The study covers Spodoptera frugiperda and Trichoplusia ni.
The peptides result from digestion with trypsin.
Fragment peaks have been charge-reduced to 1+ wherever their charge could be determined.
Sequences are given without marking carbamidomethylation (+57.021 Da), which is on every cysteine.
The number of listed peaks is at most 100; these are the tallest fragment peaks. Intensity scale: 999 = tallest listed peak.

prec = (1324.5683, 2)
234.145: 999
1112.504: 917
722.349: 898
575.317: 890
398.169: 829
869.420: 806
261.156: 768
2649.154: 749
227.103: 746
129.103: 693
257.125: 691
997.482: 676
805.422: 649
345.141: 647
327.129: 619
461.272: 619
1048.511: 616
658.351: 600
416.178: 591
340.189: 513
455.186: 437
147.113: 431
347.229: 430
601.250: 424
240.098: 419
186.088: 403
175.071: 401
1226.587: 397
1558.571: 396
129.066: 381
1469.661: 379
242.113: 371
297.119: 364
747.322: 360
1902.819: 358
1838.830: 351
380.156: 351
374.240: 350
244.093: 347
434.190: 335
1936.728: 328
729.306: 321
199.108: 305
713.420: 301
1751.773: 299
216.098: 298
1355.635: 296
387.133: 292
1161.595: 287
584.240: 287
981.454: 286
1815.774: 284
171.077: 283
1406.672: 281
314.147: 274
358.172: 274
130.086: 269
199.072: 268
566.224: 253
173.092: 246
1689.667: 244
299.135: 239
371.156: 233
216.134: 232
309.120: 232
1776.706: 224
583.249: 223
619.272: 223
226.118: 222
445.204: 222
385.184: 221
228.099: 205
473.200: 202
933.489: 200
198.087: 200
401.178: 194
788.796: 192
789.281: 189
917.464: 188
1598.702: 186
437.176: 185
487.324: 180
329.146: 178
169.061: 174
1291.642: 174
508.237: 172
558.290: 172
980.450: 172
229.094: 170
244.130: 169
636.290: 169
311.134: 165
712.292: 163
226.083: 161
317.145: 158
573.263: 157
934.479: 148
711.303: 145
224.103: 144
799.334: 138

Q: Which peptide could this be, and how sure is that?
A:
1. SSSTAGQQSSEEDELDQFM[+15.9949]NNLSK - 99%

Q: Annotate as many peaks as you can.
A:
y1	147.113
y2	234.145
y3	347.229
y4	461.272
y5	575.317
y6	722.349
y7	869.420
y8	997.482
y9	1112.504
y12	1469.661
y13	1598.702
b2	175.071
b5	434.190
b7	619.272
b8	747.322
y1-H2O	129.103
y1-NH3	130.086
y2-H2O	216.134
y5-NH3	558.290
y6-CH4SO	658.351
y7-CH4SO	805.422
y8-NH3	980.450
y9-CH4SO	1048.511
y10-CH4SO	1161.595
b3-H2O	244.093
b4-H2O	345.141
b5-H2O	416.178
b6-H2O	473.200
int AGQ	257.125
int GQQ	314.147
int STAG	317.145
int TAGQ	358.172
int AGQQ	385.184
int GQQS	401.178